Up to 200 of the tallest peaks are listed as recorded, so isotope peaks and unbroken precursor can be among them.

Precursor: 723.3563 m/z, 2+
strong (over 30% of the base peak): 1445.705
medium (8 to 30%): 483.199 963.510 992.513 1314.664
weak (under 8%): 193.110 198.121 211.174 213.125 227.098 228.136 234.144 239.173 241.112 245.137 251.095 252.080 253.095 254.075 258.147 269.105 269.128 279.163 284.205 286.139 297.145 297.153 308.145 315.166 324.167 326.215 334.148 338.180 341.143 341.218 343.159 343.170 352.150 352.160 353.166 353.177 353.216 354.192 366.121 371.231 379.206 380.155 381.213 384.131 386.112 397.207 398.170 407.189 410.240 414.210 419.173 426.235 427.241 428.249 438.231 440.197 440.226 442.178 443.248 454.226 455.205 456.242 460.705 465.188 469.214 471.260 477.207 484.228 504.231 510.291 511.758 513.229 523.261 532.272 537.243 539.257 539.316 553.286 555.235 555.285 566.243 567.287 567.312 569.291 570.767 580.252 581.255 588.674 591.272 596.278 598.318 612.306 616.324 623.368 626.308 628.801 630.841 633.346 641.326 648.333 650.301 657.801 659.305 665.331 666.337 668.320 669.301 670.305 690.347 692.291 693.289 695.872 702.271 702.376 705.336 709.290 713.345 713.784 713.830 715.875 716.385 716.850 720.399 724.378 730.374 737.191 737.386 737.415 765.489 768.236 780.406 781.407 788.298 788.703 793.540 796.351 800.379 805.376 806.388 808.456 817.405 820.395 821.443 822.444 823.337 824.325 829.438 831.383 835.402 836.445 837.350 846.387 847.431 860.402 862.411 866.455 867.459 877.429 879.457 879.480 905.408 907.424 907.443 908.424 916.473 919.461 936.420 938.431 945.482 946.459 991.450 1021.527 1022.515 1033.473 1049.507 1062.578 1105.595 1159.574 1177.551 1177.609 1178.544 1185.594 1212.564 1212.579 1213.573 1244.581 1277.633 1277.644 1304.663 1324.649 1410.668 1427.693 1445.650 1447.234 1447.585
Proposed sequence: MHDVPENLLYSK (99%)
Chemical formula: C64H100N16O20S
Monoisotopic mass: 1444.7021 Da
Mass error: -2.8 ppm
Explained intensity: 66%
Bond coverage: 11 of 11
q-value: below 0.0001
From protein: Glycine cleavage system H protein (gcvH, B2UNH3)
Residues whose order the peaks leave open: none
Peak identities: 234.144 (y2), 241.112 (a2), 251.095 (b2-H2O), 269.105 (b2), 341.143 (int(PEN)), 341.218 (int(NLL)), 352.160 (int(HDV)), 353.166 (int(HDV) isotope), 366.121 (b3-H2O), 384.131 (b3), 397.207 (y3), 454.226 (int(PENL)), 455.205 (a4), 465.188 (b4-H2O), 483.199 (b4), 510.291 (y4), 567.312 (int(PENLL)), 580.252 (b5), 581.255 (b5 isotope), 623.368 (y5), 650.301 (b11^2+), 709.290 (b6), 730.374 (int(PENLLY)), 737.415 (y6), 823.337 (b7), 866.455 (y7), 867.459 (y7 isotope), 908.424 (a8), 936.420 (b8), 963.510 (y8), 1049.507 (b9), 1062.578 (y9), 1177.609 (y10), 1212.564 (b10), 1213.573 (b10 isotope), 1314.664 (y11), 1445.705 (parent)

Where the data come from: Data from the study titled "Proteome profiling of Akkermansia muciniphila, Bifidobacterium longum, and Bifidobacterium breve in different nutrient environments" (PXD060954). Sample origin: Akkermansia muciniphila ATCC BAA-835. Sample conditions: strain: ATCC BAA-835; treatment: monoculture; medium: BHI base medium; material: cell pellet; time: 24 h. Digest: trypsin. Analysis was carried out on timsTOF Pro.